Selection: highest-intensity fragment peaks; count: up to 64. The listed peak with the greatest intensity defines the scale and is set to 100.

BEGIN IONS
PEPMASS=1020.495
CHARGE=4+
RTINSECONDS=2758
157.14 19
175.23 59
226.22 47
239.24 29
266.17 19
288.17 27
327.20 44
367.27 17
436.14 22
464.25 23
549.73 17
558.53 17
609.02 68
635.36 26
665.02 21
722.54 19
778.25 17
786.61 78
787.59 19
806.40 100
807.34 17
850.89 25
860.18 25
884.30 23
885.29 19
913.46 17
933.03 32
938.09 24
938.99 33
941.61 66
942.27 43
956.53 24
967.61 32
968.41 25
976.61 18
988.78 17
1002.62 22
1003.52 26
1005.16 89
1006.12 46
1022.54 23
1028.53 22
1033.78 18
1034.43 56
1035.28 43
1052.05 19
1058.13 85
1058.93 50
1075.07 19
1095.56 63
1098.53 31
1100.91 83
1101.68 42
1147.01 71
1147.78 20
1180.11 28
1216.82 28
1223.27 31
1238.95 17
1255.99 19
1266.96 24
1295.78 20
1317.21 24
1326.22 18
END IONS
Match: EWPQTHQASISYTGPTERPPNEPEETPVQRPSLYR picked at isotope +1
Estimated confidence: high
Formula: C179H269N51O59
Bonds covered: 14 of 34
Source protein: Acylglycerol kinase, mitochondrial (AGK, Q53H12)
Position in protein: 243-277
Neutral mass: 4077.951 Da (M+1 peak)
Order taken from the database: E1-Q4, T5-H6, S9-I10, S11-E17, P20-E22, P23-E25, P27-R30, P31-S32, L33-Y34
Ions assigned: 1005.16 [y17 2+], 1058.13 [y28 3+], 1100.91 [y29 3+], 786.61 [y13 2+], 609.02 [y10 2+], 175.23 [y1], 1034.43 [y27 3+], 226.22 [y3 2+], 967.61 [y25 3+], 1216.82 [y10], 1180.11 [y31 3+], 288.17 [a2], 635.36 [y5], 850.89 [y14 2+ or y22 3+], 956.53 [y16 2+], 157.14 [y1-H2O], 722.54 [y18 3+], 988.78 [b26 3+], 558.53 [y9 2+]

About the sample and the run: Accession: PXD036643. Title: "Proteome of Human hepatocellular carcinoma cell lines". The sample originates from Homo sapiens. Conditions of this sample: run type: fraction series; strain: HCCLM3; material: cultured cells; health: hepatocellular carcinoma; medium: DMEM with 10% fetal bovine serum; extract: whole-cell lysate tryptic peptides, high-pH reversed-phase fractionated; fraction: 4. Enzymatic digestion was performed using trypsin. Fragmentation was carried out by HCD, with Q Exactive HF as the instrument. Fragment tolerance: 0.5 m/z.